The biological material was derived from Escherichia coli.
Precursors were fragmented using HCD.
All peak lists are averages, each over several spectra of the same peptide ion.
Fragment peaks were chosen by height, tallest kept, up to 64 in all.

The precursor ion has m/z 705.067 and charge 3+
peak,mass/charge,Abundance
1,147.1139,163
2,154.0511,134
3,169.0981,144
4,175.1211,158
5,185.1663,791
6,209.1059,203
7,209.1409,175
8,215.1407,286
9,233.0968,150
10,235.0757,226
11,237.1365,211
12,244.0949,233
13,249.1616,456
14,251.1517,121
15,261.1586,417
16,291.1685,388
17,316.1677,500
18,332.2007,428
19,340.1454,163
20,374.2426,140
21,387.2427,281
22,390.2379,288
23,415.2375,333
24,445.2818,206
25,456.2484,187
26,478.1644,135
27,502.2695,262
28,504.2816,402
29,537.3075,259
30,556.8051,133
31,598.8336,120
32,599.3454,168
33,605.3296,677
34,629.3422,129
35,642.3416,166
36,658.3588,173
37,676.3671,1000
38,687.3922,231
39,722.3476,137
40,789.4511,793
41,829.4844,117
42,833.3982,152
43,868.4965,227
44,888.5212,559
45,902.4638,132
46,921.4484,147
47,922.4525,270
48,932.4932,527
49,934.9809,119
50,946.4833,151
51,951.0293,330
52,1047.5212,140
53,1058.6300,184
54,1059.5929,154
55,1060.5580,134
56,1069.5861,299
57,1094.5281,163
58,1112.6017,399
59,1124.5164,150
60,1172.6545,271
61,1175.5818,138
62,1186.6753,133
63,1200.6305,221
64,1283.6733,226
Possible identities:
- VINELTEKQGIVLATGGGSVK [confident]
Modified residues: none | Elemental formula: C92H161N25O31 | Calculated monoisotopic mass: 2112.1790 Da | Protein: Shikimate kinase 1 (aroK, P0A6D7) | Protein positions: 66-86 | Order not shown by the fragments: V1-I2, N3-E4, L5-Q9, G18-V20
Assignments: y1 147.1139; a2 185.1663; y4 390.2379; b4 456.2484; y6 504.2816; b10²⁺ 556.8051; y7 605.3296; y8-H2O 658.3588; y8 676.3671; y9 789.4511; y17²⁺ 829.4844; y10 888.5212; y19²⁺ 951.0293; y12 1058.6300; b10 1112.6017